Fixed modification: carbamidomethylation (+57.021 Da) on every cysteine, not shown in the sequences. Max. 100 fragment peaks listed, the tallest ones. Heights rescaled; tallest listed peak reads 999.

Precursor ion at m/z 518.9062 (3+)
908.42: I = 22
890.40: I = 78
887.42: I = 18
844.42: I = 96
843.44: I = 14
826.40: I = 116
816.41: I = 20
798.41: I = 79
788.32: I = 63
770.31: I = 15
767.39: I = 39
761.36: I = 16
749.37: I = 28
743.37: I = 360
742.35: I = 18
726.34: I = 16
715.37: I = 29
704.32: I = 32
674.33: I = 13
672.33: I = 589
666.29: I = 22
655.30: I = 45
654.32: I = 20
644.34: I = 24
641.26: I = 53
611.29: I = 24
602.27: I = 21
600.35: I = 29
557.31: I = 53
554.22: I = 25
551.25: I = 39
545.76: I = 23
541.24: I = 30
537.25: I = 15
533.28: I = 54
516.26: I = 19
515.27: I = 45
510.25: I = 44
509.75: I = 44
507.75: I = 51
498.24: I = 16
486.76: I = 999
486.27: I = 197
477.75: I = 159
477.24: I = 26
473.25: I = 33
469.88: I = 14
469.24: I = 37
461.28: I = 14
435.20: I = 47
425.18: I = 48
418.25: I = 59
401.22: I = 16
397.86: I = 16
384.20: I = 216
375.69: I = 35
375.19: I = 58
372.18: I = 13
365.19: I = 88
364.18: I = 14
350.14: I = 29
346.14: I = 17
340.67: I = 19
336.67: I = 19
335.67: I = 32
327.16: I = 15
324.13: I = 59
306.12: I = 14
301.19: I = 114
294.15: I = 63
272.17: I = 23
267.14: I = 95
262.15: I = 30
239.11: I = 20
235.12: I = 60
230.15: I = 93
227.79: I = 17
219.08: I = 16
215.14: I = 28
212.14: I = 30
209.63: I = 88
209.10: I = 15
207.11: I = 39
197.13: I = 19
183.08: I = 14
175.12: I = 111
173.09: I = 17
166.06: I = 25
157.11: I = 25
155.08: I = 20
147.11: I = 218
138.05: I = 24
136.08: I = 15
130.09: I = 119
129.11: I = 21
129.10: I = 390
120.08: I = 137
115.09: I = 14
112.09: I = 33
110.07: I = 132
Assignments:
m/z 175.12: y1
m/z 418.25: y3
m/z 209.63: y3++
m/z 533.28: y4
m/z 267.14: y4++
m/z 335.67: y5++
m/z 767.39: y6
m/z 384.20: y6++
m/z 477.24: y8++
m/z 545.76: y9++
m/z 397.86: y10+++
m/z 704.32: y12++
m/z 788.32: b7
m/z 157.11: y1-H2O
m/z 401.22: y3-NH3
m/z 515.27: y4-H2O
m/z 516.26: y4-NH3
m/z 327.16: y5-NH3++
m/z 749.37: y6-H2O
m/z 375.19: y6-H2O++
m/z 375.69: y6-NH3++
m/z 537.25: y9-NH3++
m/z 346.14: b3-H2O
m/z 770.31: b7-H2O
m/z 207.11: a2
m/z 324.13: int HAD
m/z 350.14: int DPH
m/z 425.18: int THAD
m/z 110.07: immonium H
m/z 112.09: immonium R-NH3
m/z 120.08: immonium F
m/z 129.11: immonium R
Leading candidate: FSETHADPHN(deam)SRR - 0.99
Calculated monoisotopic mass: 1553.6971 Da; Mass error: -0.2 ppm; Share of listed intensity explained: 24%; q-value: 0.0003; Observed mass: 1553.697 Da; Residues whose order the peaks leave open: S2-E3, A6-D7, S11-R12

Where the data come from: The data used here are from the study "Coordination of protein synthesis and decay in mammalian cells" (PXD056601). Taxonomy: Mus musculus. The enzyme used for digestion was trypsin. Acquisition: HCD on Orbitrap Exploris 480.